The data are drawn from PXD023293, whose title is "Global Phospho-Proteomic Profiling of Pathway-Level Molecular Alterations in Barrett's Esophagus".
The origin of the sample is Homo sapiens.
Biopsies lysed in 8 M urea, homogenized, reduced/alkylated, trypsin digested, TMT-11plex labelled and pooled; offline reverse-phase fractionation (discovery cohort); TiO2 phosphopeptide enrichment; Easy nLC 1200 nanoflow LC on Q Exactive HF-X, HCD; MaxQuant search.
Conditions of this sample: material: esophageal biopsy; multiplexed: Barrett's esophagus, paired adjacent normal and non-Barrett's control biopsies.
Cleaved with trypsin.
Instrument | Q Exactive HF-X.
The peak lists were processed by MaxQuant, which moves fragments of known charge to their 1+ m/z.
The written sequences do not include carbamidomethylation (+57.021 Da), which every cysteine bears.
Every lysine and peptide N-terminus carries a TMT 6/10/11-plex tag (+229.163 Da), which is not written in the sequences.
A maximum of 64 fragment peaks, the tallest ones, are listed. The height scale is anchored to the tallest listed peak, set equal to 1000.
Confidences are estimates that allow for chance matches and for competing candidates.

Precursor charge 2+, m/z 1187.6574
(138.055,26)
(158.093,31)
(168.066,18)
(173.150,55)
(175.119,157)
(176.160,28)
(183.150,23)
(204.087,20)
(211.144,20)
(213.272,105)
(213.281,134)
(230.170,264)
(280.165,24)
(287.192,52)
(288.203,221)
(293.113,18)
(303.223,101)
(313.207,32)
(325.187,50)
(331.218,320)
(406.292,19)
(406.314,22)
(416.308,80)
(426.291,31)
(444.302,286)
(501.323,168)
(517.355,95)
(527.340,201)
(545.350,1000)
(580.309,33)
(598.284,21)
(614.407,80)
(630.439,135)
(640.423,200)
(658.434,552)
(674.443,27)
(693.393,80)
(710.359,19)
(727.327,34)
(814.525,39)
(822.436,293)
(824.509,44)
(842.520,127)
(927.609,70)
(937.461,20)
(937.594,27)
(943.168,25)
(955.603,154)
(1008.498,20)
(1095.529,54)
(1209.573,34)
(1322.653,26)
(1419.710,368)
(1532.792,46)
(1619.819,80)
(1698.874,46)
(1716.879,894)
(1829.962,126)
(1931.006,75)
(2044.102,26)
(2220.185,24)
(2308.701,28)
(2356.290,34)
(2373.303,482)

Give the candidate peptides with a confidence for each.
TLTLPSLPLNSADEIYELR
Confidence: 0.99

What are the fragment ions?
y1-NH3	158.093
y1	175.119
int LP-CO	183.150
int LP	211.144
cleaved tag	230.170
y2	288.203
int YE	293.113
a1	303.223
int PLN	325.187
b1	331.218
a2	416.308
b2-H2O	426.291
b2	444.302
a3	517.355
b3-H2O	527.340
b3	545.350
y4	580.309
int PLNSAD	598.284
a4	630.439
b4-H2O	640.423
b4	658.434
y5	693.393
y12(2+)	710.359
a6	814.525
y6	822.436
b6-H2O	824.509
b6	842.520
a7	927.609
y7	937.461
b7-H2O	937.594
b7	955.603
y8	1008.498
y9	1095.529
y10	1209.573
y11	1322.653
y12	1419.710
y13	1532.792
y14	1619.819
y15-H2O	1698.874
y15	1716.879
y16	1829.962
y17	1931.006
y18	2044.102

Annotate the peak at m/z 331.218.
The m/z 331.218 peak is b1, meaning the first residue (T), charge 1+.